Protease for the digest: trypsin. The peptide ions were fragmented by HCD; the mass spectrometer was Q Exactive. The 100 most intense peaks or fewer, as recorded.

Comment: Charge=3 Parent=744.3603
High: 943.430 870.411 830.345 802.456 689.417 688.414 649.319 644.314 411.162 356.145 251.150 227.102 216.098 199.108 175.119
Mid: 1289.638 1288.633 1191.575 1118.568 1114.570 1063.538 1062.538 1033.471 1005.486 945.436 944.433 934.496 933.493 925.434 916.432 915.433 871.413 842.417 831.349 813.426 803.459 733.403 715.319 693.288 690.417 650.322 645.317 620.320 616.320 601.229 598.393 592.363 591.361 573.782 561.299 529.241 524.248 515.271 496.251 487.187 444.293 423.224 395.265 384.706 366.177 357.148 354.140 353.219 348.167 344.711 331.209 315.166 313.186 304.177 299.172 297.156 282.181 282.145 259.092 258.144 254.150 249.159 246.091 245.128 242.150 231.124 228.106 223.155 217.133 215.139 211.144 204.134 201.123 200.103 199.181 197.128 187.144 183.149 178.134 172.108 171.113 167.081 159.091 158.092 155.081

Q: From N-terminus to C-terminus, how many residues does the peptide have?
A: 18 residues in total.

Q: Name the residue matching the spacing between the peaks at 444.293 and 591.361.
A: The gap equals 147.068 and corresponds to phenylalanine (F), which has a residue mass of 147.068.

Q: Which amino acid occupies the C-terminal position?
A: Arginine (R)

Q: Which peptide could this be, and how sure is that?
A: HLDYWDLPEEMNPFLGVR 99%

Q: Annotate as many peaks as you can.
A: 158.092 y(1)-17; 159.091 imm W; 175.119 y(1); 223.155 a(2); 251.150 b(2); 331.209 y(3); 344.711 y(6)(2+); 348.167 b(3)-18; 356.145 int. PEE; 357.148 int. PEE+i; 366.177 b(3); 444.293 y(4); 487.187 int. PEEM; 529.241 b(4); 591.361 y(5); 592.363 y(5)+i; 601.229 int. PEEMN; 688.414 y(6); 689.417 y(6)+i; 690.417 y(6)+2i; 715.319 b(5); 802.456 y(7); 803.459 y(7)+i; 830.345 b(6); 831.349 b(6)+i; 915.433 a(7); 916.432 a(7)+i; 933.493 y(8); 934.496 y(8)+i; 943.430 b(7); 944.433 b(7)+i; 945.436 b(7)+2i; 1062.538 y(9); 1063.538 y(9)+i; 1191.575 y(10); 1288.633 y(11); 1289.638 y(11)+i
Likely interfering peptide: RFPNEPEYIQAVSQVLGTIEEEYNKHPEFEK, charge 5, m/z 744.97; its peaks: 304.177 b(2); 423.224 y(3); 515.271 b(4); 644.314 b(5); 649.319 y(5); 870.411 b(7); 1033.471 b(8)